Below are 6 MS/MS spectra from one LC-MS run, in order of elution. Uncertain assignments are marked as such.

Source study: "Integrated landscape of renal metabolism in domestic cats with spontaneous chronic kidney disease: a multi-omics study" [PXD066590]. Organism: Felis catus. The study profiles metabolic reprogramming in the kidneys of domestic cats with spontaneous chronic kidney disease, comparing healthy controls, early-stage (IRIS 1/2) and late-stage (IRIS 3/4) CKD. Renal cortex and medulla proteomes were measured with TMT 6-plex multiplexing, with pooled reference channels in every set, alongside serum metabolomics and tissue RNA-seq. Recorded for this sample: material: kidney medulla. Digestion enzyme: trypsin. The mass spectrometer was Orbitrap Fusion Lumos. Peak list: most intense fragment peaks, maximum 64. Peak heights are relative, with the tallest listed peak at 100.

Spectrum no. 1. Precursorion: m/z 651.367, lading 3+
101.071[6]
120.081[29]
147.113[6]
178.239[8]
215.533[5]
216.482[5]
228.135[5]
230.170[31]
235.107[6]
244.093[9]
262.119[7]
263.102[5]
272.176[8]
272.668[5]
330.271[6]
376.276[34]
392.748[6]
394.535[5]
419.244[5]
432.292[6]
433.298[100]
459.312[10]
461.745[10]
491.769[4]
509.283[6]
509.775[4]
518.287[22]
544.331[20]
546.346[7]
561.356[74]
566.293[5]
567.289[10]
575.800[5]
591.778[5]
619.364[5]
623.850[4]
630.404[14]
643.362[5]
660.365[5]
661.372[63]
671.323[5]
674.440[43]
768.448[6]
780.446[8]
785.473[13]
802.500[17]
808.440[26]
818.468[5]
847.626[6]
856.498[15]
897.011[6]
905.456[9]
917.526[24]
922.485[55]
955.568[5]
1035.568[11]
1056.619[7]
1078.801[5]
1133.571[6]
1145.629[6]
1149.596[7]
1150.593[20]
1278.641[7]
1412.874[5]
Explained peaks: {"y1 +K[TMT6plex]": 376.276, "y2 +G": 433.298, "y3 +Q": 561.356, "y4 +L": 674.440, "y5 +Q": 802.500, "y6 +D": 917.526, "b2 +[TMT6plex]-KT": 459.312, "b3 +S": 546.346, "b4 +D": 661.372, "b5 +F": 808.440, "b6 +N": 922.485, "b6^2": 461.745, "b7 +L": 1035.568, "b7^2": 518.287, "b8 +D": 1150.593, "b8^2": 575.800, "y3-17": 544.331, "y3-17^2": 272.668, "y5-17": 785.473, "b4-18": 643.362, "b6-17": 905.456, "b7-18^2": 509.283, "b7-17^2": 509.775, "b8-17": 1133.571, "b8-17^2": 567.289, "a1": 330.271, "a5": 780.446, "int(NL)": 228.135, "int(DF-28)": 235.107, "int(DQ)": 244.093, "int(FN)": 262.119, "int(DF)": 263.102, "imm Q": 101.071, "imm F": 120.081, "tag ion": 230.170}
Candidate: [TMT6plex]-KTSDFNLDQLQGK[TMT6plex]
Assignment confidence: possible
Not ruled out: K[TMT6plex]TSDFNLDQLQGK[TMT6plex] [possible]
Too few site-determining ions to place the modification firmly.
Observed mass: 1951.079 Da

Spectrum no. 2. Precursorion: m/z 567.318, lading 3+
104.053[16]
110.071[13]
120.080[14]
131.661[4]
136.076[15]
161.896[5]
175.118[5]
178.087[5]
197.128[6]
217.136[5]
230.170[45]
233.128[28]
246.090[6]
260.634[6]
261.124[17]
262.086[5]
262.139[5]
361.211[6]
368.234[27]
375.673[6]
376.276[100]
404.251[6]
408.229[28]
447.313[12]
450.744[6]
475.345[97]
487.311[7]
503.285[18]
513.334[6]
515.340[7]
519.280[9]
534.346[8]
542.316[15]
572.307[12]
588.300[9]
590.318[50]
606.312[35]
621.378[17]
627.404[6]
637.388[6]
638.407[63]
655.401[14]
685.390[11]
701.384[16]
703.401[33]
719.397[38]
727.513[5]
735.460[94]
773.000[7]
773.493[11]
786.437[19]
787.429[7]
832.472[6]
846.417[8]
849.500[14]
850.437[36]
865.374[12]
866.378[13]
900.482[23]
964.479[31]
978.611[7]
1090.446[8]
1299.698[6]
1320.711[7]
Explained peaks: {"y1 +K[TMT6plex]": 376.276, "y2 +V": 475.345, "y3 +Y": 638.407, "y4 +P": 735.460, "y4^2": 368.234, "y5 +N": 849.500, "b1 +[TMT6plex]-M": 361.211, "b3 +AA": 503.285, "b4 +S": 590.318, "b5 +I": 703.401, "b6 +M[Oxidation]": 850.437, "b7 +N": 964.479, "y3-17": 621.378, "y5-17": 832.472, "y10-18": 1320.711, "b4-18": 572.307, "b5-18": 685.390, "b6-64": 786.437, "b7-64": 900.482, "a2": 404.251, "int(PY-28)": 233.128, "int(PY)": 261.124, "int(M[Oxidation]N)": 262.086, "imm M": 104.053, "imm Y": 136.076, "tag ion": 230.170}
Candidate: [TMT6plex]-MAASIM[Oxidation]NPYVK[TMT6plex] picked at isotope +1
Assignment confidence: probable
Not ruled out: [TMT6plex]-M[Oxidation]AASIMNPYVK[TMT6plex] picked at isotope +1 [unlikely]
Too few site-determining ions to place the modification firmly.
Chemical formula: C70[13C]8H129N15[15N]2O20S2
Calculated mass: 1697.9250 Da
Cleavages seen: 9 of 10
Observed mass: 1698.932 Da (M+1 peak)

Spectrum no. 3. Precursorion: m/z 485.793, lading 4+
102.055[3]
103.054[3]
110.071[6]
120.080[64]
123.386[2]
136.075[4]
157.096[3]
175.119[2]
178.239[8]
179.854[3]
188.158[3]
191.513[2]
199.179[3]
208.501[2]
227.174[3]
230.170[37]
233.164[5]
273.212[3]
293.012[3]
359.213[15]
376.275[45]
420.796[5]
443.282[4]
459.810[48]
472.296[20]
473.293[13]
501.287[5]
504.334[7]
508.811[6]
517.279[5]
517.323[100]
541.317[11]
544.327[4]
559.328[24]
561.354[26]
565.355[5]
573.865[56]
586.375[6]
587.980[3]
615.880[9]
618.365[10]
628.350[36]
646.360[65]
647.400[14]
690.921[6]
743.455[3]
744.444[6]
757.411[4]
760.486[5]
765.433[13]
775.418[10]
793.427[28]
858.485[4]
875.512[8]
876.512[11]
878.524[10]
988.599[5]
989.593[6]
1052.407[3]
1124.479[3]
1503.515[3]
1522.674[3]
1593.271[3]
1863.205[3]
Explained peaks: {"y1 +K[TMT6plex]": 376.275, "y2 +Q": 504.334, "y3 +G": 561.354, "y4^2 +K[TMT6plex]": 459.810, "y5^2 +D": 517.323, "y6^2 +I": 573.865, "y7^2 +F": 647.400, "y8^2 +S": 690.921, "b1 +[TMT6plex]-E": 359.213, "b2 +L": 472.296, "b3 +S": 559.328, "b4 +S": 646.360, "b5 +F": 793.427, "y3-17": 544.327, "y5-17^2": 508.811, "y6-17^2": 565.355, "b3-18": 541.317, "b4-18": 628.350, "b5-18": 775.418, "a4": 618.365, "a5": 765.433, "int(DK[TMT6plex])": 473.293, "int(IDK[TMT6plex])": 586.375, "imm E": 102.055, "imm F": 120.080, "tag ion": 230.170}
Candidate: [TMT6plex]-ELSSFIDK[TMT6plex]GQK[TMT6plex] picked at isotope +1
Assignment confidence: confident
Chemical formula: C79[13C]12H150N17[15N]3O25
Calculated mass: 1938.1395 Da
Cleavages seen: 10 of 10
Observed mass: 1939.143 Da (M+1 peak)

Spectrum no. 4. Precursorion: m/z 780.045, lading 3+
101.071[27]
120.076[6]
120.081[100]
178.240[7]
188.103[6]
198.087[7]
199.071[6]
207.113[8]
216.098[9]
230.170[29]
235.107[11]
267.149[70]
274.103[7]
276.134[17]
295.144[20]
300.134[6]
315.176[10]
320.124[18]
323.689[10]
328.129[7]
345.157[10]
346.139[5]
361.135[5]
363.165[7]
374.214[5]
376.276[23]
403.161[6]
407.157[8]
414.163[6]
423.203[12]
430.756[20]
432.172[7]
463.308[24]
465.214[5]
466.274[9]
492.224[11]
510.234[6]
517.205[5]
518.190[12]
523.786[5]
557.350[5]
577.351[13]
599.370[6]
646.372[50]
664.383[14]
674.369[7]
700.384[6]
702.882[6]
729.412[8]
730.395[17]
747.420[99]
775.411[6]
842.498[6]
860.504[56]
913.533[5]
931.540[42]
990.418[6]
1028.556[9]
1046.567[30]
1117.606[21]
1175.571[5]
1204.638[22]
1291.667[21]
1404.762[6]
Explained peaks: no assignments
Candidate: unknown
Observed mass: 2337.113 Da

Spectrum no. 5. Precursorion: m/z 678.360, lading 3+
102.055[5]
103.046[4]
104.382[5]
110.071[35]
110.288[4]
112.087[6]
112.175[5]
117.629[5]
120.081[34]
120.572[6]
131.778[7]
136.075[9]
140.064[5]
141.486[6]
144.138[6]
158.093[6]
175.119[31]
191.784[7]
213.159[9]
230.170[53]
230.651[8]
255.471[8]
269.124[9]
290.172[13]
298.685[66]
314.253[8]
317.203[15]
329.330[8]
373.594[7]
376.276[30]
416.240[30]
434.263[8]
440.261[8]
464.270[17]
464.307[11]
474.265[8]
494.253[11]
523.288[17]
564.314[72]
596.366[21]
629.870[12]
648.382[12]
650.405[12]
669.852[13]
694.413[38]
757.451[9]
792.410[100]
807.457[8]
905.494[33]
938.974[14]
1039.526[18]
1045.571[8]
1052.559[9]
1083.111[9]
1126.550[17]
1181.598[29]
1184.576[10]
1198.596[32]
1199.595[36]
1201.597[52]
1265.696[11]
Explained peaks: {"y1 +R": 175.119, "y5": 596.366, "y5^2": 298.685, "y8^2 +FED": 494.253, "y10 +VD": 1201.597, "b2 +[TMT6plex]-FG": 434.263, "b4 +LF": 694.413, "b5^2 +H": 416.240, "b7 +VD": 1045.571, "b7^2": 523.288, "y1-17": 158.093, "y5-17^2": 290.172, "y10-17": 1184.576, "imm E": 102.055, "imm H": 110.071, "imm R-17": 112.087, "imm F": 120.081, "tag ion": 230.170}
Candidate: [TMT6plex]-FGLFHVDFEDPARPR picked at isotope +1
Assignment confidence: possible
Observed mass: 2032.058 Da (M+1 peak)

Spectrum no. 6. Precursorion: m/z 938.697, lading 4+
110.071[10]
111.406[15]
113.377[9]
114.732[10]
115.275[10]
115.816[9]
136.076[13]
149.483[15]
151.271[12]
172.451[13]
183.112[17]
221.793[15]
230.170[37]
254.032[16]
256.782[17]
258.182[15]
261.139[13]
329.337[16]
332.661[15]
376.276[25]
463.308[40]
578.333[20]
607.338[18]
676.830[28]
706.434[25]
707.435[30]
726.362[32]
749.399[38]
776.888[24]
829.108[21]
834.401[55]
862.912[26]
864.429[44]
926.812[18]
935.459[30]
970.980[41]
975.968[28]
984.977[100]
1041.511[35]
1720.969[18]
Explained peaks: {"y1 +K[TMT6plex]": 376.276, "y2 +S": 463.308, "y3 +D": 578.333, "y5 +GN": 749.399, "b10^2": 676.830, "b11^2 +V": 726.362, "b12^2 +T": 776.888, "b13^2 +N[Deamidated]": 834.401, "b14^2 +G": 862.912, "b16^2 +PF": 984.977, "b17^2 +I": 1041.511, "b16-18^2": 975.968, "tag ion": 230.170}
Candidate: [TMT6plex]-RGSDELFSAC[Carbamidomethyl]VTN[Deamidated]GPFIMSSNSASAANGNDSK[TMT6plex] picked at isotope +1
Assignment confidence: likely
Not ruled out: [TMT6plex]-RGSDELFSAC[Carbamidomethyl]VTNGPFIMSSNSASAAN[Deamidated]GNDSK[TMT6plex] picked at isotope +1 [unlikely]
Observed mass: 3750.759 Da (M+1 peak)